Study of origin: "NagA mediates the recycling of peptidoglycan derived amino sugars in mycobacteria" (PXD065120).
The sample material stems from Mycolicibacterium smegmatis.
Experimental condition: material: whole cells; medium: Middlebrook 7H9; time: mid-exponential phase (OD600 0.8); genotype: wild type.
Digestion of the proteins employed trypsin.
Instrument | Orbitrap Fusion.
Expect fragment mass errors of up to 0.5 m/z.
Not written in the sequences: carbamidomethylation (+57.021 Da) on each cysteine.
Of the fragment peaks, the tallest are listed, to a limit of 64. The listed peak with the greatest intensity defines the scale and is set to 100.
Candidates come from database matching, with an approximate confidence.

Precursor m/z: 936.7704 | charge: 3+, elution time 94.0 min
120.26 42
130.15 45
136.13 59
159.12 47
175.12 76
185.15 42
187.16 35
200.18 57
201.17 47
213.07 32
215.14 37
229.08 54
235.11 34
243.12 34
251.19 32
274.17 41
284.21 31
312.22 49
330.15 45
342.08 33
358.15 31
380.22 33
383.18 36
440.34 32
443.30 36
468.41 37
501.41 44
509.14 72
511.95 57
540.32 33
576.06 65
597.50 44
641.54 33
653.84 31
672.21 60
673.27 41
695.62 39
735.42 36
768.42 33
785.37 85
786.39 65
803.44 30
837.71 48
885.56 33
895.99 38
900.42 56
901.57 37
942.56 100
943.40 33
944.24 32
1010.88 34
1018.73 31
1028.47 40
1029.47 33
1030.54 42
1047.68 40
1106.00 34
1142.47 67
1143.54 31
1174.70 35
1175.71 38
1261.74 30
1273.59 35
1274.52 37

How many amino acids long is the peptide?
24 amino acid residues.

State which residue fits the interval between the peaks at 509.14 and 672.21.
It works out to 163.07, which fits tyrosine (Y) (residue mass 163.06).

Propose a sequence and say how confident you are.
LDLTPVLHEPDSAFMNQDLYCSSR - 99%

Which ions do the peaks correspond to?
136.13 is imm Y | 175.12 is y1+ | 229.08 is b2+ | 443.30 is b4+ | 509.14 is y4+ | 540.32 is b5+ | 672.21 is y5+ | 768.42 is b14++ | 785.37 is y6+ | 895.99 is y15++ | 900.42 is y7+ | 901.57 is y7+ isotope | 1028.47 is y8+ | 1029.47 is y8+ isotope | 1142.47 is y9+ | 1143.54 is y9+ isotope | 1273.59 is y10+ | 1274.52 is b22++

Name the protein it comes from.
Ferredoxin-dependent glutamate synthase 1 (MSMEG_6459, A0R684), residues 1228 to 1251; number of other genes with the same peptide: 1.

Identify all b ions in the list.
b2, b4, b5, b14 and b22.

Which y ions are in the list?
y1, y4, y5, y6, y7, y8, y9, y10 and y15.

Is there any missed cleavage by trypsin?
No, none.